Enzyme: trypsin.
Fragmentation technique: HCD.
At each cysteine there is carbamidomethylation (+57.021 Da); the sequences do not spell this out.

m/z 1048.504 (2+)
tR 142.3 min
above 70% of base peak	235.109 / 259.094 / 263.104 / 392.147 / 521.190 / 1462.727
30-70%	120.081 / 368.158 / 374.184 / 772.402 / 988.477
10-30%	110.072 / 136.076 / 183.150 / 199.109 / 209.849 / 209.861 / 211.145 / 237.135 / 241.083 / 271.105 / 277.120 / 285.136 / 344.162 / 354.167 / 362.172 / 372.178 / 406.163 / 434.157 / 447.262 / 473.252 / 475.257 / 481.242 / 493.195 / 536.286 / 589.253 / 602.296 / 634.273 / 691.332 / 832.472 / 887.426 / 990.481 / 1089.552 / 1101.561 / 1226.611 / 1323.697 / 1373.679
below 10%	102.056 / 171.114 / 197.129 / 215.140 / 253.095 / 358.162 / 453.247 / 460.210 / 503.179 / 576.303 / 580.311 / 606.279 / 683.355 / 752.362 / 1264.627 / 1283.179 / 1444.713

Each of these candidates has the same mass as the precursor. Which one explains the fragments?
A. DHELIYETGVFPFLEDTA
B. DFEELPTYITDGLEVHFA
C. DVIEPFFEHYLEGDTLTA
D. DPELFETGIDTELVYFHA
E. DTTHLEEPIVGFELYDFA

It is B, DFEELPTYITDGLEVHFA. Compare the matched b and y ions: 1 for A, 13 for B, 0 for C, 2 for D and 0 for E.

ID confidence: very high
Peaks accounted for:
102.056: immonium E
110.072: immonium H
120.081: immonium F
136.076: immonium Y
171.114: int. GL
183.150: int. LP-CO
197.129: int. IT-H2O
199.109: int. PT
211.145: int. LP
215.140: int. IT
235.109: a2
237.135: int. VH
241.083: int. EE-H2O
259.094: int. EE
263.104: b2
277.120: int. FE
285.136: int. HF
344.162: int. PTY-H2O
354.167: int. EEL-H2O
362.172: int. PTY
372.178: int. EEL
374.184: y3
392.147: b3
406.163: int. FEE
473.252: y4
475.257: int. LPTY
493.195: a4
503.179: b4-H2O
521.190: b4
576.303: int. PTYIT
602.296: y5
606.279: a5
634.273: b5
691.332: int. PTYITD
772.402: y7
887.426: y8
988.477: y9
1101.561: y10
1264.627: y11
1444.713: y13-H2O
1462.727: y13